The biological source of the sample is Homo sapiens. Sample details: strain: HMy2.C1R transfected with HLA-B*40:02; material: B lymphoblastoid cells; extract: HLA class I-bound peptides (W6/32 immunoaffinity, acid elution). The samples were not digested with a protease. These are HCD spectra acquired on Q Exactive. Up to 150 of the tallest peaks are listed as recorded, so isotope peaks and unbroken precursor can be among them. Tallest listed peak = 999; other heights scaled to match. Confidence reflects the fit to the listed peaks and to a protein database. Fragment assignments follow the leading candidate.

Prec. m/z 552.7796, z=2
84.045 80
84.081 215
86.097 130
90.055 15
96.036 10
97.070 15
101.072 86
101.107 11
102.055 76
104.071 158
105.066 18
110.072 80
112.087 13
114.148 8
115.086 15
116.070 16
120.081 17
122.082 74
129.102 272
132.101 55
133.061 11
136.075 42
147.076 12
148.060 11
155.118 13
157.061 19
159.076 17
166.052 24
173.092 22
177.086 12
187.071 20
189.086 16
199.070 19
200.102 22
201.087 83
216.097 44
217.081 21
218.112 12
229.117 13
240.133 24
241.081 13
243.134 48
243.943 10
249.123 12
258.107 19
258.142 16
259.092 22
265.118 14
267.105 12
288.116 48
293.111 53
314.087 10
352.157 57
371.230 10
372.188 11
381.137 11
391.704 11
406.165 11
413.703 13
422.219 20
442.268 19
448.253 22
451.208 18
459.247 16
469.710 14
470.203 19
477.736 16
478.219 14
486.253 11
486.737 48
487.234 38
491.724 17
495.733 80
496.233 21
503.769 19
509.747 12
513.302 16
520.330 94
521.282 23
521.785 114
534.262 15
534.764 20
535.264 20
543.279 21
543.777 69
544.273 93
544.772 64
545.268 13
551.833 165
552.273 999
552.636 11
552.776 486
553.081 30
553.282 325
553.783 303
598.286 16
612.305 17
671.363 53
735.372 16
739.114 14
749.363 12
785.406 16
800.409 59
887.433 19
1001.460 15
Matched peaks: 90.055 (y1), 218.112 (y2), 258.142 (b2), 371.230 (b3), 442.268 (b4), 513.302 (b5), 671.363 (b7), 800.409 (b8), 887.433 (b9), 200.102 (y2-H2O), 201.087 (y2-NH3), 288.116 (y3-NH3), 240.133 (b2-H2O), 391.704 (b8-H2O²⁺), 101.107 (a1), 543.777 (p-H2O²⁺), 544.273 (p-NH3²⁺), 552.776 (p²⁺), 84.045 (imm. E-H2O), 84.081 (imm. K-NH3), 86.097 (imm. L/I), 101.072 (imm. Q), 102.055 (imm. E), 544.772 (p-NH3²⁺ 13C), 553.282 (p²⁺ 13C), 553.783 (p²⁺ 13C2)
Top candidate: KELAAGTESQA
Assignment confidence: 0.99
Calculated monoisotopic mass: 1103.5459 Da
Precursor error: -1.1 ppm
Intensity explained: 41%
Cleavages seen: 8 of 10
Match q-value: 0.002
Source protein: Kinetochore-associated protein NSL1 homolog (NSL1, Q96IY1)
Position in protein: 16-26
Stretches of unproven order: K1-E2, G6-T7